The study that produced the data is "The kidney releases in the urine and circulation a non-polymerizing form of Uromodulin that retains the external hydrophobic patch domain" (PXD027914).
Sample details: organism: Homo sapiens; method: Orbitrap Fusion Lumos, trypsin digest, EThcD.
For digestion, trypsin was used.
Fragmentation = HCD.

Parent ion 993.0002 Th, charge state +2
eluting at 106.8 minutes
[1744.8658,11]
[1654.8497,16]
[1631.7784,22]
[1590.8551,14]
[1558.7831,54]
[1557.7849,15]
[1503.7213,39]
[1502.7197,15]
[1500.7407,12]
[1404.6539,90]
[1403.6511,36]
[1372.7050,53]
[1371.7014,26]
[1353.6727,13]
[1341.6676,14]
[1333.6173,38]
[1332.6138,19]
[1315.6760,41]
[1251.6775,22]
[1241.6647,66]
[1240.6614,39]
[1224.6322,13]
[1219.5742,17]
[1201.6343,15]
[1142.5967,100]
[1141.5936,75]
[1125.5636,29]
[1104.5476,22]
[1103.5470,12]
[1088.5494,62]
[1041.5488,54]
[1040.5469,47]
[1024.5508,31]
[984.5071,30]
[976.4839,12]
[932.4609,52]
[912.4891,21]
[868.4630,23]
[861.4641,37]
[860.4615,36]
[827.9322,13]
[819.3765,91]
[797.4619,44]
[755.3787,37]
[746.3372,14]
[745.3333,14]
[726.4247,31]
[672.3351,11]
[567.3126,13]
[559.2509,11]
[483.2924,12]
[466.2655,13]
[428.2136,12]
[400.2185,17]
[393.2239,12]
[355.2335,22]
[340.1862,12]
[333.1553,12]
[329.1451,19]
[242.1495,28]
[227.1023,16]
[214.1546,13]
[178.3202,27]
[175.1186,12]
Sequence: VGDGVWMVTGADAPVGAQVR
Estimated confidence: confident
Mods: none | Elemental formula: C86H137N25O27S | Mass error: +1.1 ppm | Intensity explained: 28% | Precursor neutral mass: 1983.986 Da | Order not fixed by the main ion series: V1-G4, G10-A11, P14-V19
Peak labels: [(1142.5967, "y12 isotope"), (1141.5936, "y12"), (1041.5488, "y11 isotope"), (1040.5469, "y11"), (797.4619, "y8"), (1240.6614, "y13"), (726.4247, "y7"), (1371.7014, "y14"), (912.4891, "y9"), (329.1451, "b4"), (400.2185, "a5"), (1557.7849, "y15"), (745.3333, "b7"), (175.1186, "y1"), (428.2136, "b5")]
Apparently also in the isolation window: QLLQVANDNEPEQLFAR (2+, m/z 993.01): b2 242.1495, b3 355.2335, y3 393.2239, b4 483.2924, y7 860.4615, y9 1103.5470, y11 1332.6138, y12 1403.6511, y13 1502.7197